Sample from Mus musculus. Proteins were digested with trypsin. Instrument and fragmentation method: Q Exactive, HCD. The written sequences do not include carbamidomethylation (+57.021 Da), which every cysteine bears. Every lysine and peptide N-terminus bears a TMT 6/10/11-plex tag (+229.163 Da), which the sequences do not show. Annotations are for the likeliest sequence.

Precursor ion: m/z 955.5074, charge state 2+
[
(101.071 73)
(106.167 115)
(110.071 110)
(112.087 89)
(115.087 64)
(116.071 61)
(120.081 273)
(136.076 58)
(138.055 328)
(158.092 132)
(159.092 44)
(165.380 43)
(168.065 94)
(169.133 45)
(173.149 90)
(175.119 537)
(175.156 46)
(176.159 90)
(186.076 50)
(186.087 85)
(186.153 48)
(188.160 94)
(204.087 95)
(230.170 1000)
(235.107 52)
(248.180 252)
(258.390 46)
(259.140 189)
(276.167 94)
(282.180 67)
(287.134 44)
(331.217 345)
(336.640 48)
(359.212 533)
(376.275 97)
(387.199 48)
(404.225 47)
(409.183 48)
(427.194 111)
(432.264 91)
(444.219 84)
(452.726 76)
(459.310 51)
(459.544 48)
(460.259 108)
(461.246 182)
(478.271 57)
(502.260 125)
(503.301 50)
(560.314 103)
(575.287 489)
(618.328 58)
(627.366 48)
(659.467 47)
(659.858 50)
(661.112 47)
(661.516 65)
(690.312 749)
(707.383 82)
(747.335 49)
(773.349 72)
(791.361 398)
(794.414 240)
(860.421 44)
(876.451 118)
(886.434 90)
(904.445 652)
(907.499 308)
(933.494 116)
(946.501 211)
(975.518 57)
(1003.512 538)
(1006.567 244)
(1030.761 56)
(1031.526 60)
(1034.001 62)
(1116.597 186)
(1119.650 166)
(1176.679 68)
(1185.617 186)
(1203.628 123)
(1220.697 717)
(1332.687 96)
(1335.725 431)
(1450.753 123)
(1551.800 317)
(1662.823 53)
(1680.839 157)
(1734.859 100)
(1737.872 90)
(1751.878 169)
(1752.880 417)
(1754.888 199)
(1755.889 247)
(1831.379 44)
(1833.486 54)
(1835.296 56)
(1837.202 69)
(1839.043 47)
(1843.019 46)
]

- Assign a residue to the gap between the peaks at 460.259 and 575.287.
  The observed gap, 115.028, agrees with the residue mass of aspartate (D), 115.027.

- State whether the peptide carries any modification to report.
  The answer is no.

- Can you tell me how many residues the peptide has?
  15 residues.

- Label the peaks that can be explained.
  101.071: imm. Q
112.087: imm. R-NH3
120.081: imm. F
158.092: y1-NH3+
175.119: y1+
186.087: internal GQ
230.170: tag ion
235.107: internal SF
259.140: y2-NH3+
276.167: y2+
287.134: internal GQT
331.217: a1+
359.212: b1+
387.199: y3-NH3+
404.225: y3+
432.264: a2+
444.219: y4-NH3+
460.259: b2+
461.246: y4+
560.314: y5+
575.287: b3+
659.858: y12-NH3++
690.312: b4+
707.383: y6+
773.349: b5-H2O+
791.361: b5+
794.414: y7+
876.451: a6+
886.434: b6-H2O+
904.445: b6+
907.499: y8+
946.501: parent-H2O++
975.518: a7+
1003.512: b7+
1006.567: y9+
1116.597: b8+
1119.650: y10+
1185.617: b9-H2O+
1203.628: b9+
1220.697: y11+
1332.687: b10-H2O+
1335.725: y12+
1450.753: y13+
1551.800: y14+

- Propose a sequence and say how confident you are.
  ETDDTLVLSFVGQTR
Reliability: 99%
Alternative assignments: none close

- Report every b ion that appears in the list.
  b1, b2, b3, b4, b5, b6, b7, b8 and b9.

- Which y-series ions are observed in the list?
  y1, y2, y3, y4, y5, y6, y7, y8, y9, y10, y11, y12, y13 and y14.

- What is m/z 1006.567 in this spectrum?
  The peak at m/z 1006.567 comes from y9+, that is, the last 9 residues (VLSFVGQTR), charge 1+.